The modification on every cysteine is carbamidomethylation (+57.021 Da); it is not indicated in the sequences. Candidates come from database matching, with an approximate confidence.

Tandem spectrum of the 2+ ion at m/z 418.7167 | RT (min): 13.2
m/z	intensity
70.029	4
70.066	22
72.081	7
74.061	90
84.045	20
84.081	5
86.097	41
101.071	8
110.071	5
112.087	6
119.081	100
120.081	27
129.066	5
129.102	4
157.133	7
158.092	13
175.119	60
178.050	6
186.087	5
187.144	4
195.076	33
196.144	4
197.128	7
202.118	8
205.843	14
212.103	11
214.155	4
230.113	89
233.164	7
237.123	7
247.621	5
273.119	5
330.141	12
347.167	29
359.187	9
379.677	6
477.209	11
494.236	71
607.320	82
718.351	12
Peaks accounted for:
y1 +R: 175.12
y3 +GD: 347.17
y4 +F: 494.24
y4²⁺: 247.62
y5 +I: 607.32
b2 +TQ: 230.11
y1-NH3: 158.09
y2-NH3: 273.12
y3-NH3: 330.14
y4-NH3: 477.21
y6-NH3: 718.35
y6-H2O²⁺: 359.19
b2-H2O: 212.10
a1: 74.06
a2: 202.12
Q-NH3 immonium: 84.05
L/I immonium: 86.10
Q immonium: 101.07
R-NH3 immonium: 112.09
F immonium: 120.08
Peptide: TQIFGDR
Confidence in the match: 95%
Next best: nothing close
Precursor mass error: +0.0 ppm
Intensity explained: 70%
Cleavages seen: 4 of 6
Protein: Protein argonaute-2 (Ago2, Q8CJG0)
Protein positions: 85-91
Taxon: Mus musculus
Measured neutral mass: 835.419 Da

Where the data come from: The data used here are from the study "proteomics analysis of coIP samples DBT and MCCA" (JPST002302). Sample species: Mus musculus. Experimental condition: genotype: wild type; treatment: IgG control pull-down. The peptides come from proteins digested with trypsin. Instrument and fragmentation method: Q Exactive, HCD.